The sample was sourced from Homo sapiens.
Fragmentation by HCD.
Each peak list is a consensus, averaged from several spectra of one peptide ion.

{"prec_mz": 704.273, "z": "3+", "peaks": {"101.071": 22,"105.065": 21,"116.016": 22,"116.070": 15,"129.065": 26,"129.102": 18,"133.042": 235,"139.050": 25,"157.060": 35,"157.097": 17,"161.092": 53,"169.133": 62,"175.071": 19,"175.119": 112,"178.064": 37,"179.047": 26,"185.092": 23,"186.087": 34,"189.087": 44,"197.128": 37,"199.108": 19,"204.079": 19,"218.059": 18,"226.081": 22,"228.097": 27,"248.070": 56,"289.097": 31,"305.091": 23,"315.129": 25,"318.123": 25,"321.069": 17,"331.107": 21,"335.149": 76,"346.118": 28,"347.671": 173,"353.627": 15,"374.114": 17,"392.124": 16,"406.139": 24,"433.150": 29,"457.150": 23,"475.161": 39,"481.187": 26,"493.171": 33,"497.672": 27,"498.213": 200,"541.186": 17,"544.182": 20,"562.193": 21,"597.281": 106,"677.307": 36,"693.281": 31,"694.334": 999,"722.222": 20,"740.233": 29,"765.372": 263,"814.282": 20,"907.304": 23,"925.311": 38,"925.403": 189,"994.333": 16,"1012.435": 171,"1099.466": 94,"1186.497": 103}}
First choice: TSC(+57.02)GSSC(+57.02)GQSSSC(+57.02)APVYC(+57.02)R (0.99)
Modified residues: carbamidomethylation on C3, carbamidomethylation on C7, carbamidomethylation on C13 and carbamidomethylation on C18; Elemental formula: C79H127N27O33S4; Theoretical neutral mass: 2109.7972 Da; Share of listed intensity explained: 86%; Cleavages seen: 14 of 18; Order not fixed by the main ion series: T1-S2, C3-G4, S6-C7, G8-Q9
Annotation: y1 175.119; y2 335.149; y3 498.213; y4 597.281; y5 694.334; y5^2 347.671; y6 765.372; y7 925.403; y8 1012.435; y9 1099.466; y10 1186.497; b2 189.087; b4 406.139; b5 493.171; b7 740.233; b9 925.311; y2-NH3 318.123; y3-NH3 481.187; y5-NH3 677.307; b3-H2O 331.107; b5-H2O 475.161; b6-H2O 562.193; b7-H2O 722.222; b9-H2O 907.304; b10-H2O 994.333; a2 161.092; int. SS-H2O 157.060; int. PV-CO 169.133; int. SS 175.071; int. GQ 186.087; int. PV 197.128; int. C(+57.02)G 218.059; int. SC(+57.02) 248.070; int. SC(+57.02)G 305.091; int. C(+57.02)GQ 346.118; int. SC(+57.02)GS 392.124; int. SC(+57.02)GQ 433.150; Imm-Q 101.071; Imm-C(cam) 133.042